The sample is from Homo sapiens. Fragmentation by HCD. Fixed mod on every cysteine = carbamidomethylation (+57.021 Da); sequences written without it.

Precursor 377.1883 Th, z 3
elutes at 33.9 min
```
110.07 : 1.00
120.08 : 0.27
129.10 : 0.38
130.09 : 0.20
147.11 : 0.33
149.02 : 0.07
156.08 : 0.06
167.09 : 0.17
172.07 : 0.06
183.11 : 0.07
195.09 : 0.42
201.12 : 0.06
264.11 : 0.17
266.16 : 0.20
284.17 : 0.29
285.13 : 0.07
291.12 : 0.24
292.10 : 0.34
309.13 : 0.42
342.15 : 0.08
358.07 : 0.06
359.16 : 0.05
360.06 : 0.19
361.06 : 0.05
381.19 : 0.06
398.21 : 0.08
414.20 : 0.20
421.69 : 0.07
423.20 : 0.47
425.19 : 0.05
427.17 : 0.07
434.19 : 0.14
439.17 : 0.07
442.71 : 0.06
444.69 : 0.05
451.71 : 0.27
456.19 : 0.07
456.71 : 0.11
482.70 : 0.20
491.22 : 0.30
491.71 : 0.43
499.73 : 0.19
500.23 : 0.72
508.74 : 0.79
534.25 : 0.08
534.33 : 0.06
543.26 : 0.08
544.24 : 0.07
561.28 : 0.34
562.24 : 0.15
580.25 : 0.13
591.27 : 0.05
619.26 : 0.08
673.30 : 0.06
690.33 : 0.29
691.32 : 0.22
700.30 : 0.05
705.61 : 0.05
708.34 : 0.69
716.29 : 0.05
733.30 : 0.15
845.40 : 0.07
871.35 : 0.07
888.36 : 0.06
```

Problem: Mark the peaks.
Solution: {"y1 +K": 147.11, "y2 +H": 284.17, "y3 +N": 398.21, "y4 +Y": 561.28, "y5 +F": 708.34, "y6 +H": 845.40, "y6²⁺": 423.20, "y7²⁺ +G": 451.71, "y8²⁺ +N": 508.74, "y1-H2O": 129.10, "y1-NH3": 130.09, "y2-H2O": 266.16, "y3-NH3": 381.19, "y4-H2O": 543.26, "y5-NH3": 691.32, "y8-NH3²⁺": 500.23, "int. GH-CO": 167.09, "int. NG": 172.07, "int. GH": 195.09, "int. HF": 285.13, "int. NGH": 309.13, "int. GHF": 342.15, "int. HFYN": 562.24, "imm(H)": 110.07, "imm(F)": 120.08}

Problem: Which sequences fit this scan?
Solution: {"INGHFYNHK": "secure"}